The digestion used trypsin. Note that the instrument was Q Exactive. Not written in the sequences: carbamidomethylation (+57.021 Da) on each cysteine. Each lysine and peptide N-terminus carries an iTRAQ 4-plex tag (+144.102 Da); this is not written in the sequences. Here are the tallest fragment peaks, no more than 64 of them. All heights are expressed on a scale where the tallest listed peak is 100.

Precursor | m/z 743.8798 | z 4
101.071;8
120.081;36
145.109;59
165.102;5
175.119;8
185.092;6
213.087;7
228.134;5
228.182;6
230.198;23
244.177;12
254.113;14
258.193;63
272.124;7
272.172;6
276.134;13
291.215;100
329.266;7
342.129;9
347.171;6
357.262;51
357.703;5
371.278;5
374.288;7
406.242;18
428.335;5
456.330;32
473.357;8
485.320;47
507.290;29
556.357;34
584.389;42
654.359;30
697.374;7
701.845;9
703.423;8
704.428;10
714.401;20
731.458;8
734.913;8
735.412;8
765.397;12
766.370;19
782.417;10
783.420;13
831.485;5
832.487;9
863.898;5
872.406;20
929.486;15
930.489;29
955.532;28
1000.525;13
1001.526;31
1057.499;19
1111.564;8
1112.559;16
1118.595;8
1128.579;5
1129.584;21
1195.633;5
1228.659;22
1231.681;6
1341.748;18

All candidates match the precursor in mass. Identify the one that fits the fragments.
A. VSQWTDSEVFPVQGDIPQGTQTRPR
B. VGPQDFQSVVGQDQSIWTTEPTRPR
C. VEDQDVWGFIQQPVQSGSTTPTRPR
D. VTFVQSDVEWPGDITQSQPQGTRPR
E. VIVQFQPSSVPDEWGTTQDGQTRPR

VIVQFQPSSVPDEWGTTQDGQTRPR (E). Series b and y, matched ions: 3 for A, 3 for B, 3 for C, 5 for D and 13 for E.

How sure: 99%
Labelled peaks:
m/z 101.071: immonium Q
m/z 120.081: immonium F
m/z 145.109: intact tag
m/z 175.119: y1
m/z 244.177: b1
m/z 254.113: internal PSS-H2O
m/z 272.124: internal PSS
m/z 272.172: y2
m/z 329.266: a2
m/z 342.129: internal PDE
m/z 357.262: b2
m/z 357.703: y6^2
m/z 428.335: a3
m/z 456.330: b3
m/z 584.389: b4
m/z 697.374: y6-NH3
m/z 701.845: y12^2
m/z 714.401: y6
m/z 731.458: b5
m/z 766.370: y13^2
m/z 863.898: y15-NH3^2
m/z 872.406: y15^2
m/z 1057.499: y19^2